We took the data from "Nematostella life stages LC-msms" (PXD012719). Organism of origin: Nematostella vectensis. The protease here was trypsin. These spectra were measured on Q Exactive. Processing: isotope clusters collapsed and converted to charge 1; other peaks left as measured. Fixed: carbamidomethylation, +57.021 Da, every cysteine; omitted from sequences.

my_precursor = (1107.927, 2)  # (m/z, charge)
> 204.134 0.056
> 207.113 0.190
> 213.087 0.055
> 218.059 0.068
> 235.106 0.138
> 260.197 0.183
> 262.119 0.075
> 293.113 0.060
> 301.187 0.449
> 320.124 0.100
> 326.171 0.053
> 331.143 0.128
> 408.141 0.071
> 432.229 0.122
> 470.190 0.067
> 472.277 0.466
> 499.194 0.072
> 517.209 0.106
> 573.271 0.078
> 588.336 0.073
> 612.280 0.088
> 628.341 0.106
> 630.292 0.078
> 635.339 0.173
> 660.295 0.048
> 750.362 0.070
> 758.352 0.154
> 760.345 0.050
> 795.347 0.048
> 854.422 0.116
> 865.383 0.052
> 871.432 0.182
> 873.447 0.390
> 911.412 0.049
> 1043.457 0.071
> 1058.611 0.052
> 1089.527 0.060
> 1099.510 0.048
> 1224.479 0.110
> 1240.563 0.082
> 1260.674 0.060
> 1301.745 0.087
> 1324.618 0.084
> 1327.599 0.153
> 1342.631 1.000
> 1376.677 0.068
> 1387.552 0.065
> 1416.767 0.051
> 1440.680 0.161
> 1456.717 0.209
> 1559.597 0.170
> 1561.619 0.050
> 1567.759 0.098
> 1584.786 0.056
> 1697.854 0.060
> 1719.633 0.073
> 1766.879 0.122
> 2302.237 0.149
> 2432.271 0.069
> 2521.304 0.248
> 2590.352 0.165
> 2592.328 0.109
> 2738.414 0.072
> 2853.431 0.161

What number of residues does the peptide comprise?
Residue count: 18.

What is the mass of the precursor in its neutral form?
Neutral mass: 2213.839 Da; formula: (m/z − 1.00728) × 2.

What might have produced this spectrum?
SFFNCGDYDDEDDYPDLK
Assignment confidence: very high

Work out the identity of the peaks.
207.113 [a2] | 235.106 [b2] | 260.197 [y2] | 326.171 [PDL internal] | 472.277 [y4] | 635.339 [y5] | 750.362 [y6] | 865.383 [y7] | 1224.479 [y10] | 1387.552 [y11] | 1559.597 [y13] | 1719.633 [y14]

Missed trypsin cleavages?
None.

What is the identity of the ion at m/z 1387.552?
m/z 1387.552 represents y11, namely the last 11 residues (YDDEDDYPDLK), charge 1+.

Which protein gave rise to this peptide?
EF-hand domain-containing protein (NEMVEDRAFT_v1g98111, A7RYV6), residues 22 to 39.

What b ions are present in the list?
b2.